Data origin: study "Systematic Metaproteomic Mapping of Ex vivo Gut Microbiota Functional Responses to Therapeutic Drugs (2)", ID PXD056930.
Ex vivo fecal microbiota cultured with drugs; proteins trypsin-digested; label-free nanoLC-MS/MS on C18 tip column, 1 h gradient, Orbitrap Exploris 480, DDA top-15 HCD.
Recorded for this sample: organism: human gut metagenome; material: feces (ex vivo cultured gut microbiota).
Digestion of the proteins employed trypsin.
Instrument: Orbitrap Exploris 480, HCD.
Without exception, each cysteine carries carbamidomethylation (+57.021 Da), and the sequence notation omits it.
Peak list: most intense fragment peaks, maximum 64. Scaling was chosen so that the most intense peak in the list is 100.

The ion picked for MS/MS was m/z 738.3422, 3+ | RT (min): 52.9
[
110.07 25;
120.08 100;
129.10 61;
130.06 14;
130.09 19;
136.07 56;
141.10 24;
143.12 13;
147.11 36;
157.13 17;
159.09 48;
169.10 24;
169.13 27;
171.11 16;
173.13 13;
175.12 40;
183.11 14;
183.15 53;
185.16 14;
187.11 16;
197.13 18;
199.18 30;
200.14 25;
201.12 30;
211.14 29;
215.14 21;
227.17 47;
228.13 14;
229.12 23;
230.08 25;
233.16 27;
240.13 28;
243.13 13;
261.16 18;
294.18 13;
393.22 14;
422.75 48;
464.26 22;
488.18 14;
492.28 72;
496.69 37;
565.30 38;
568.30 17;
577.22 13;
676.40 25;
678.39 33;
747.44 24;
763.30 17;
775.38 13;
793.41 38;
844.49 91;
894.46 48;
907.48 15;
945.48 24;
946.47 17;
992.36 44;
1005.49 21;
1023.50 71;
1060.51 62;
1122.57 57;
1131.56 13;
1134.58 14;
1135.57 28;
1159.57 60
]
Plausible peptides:
1) M(+15.99)KDDAWNDVVETDLTAAFR [99%]
Elemental formula: C95H145N25O34S | Matched intensity: 33% | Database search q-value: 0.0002 | Precursor neutral mass: 2212.005 Da
Assignments:
imm(F)	120.08
y9	1023.50
y10	1122.57
y8	894.46
imm(W)	159.09
b8	992.36
y1	175.12
y7	793.41
y5	565.30
b8++	496.69
y6	678.39
y4	464.26
y9-H2O	1005.49
b6	763.30
y3	393.22
b4-H2O	488.18
b5	577.22
Likely co-fragmented peptide: LFFETHAVDVPIPAALPTFK (3+), giving y1 147.11, b2 261.16, y2 294.18, y4 492.28, y8 844.49, b8 945.48, b9 1060.51, b10 1159.57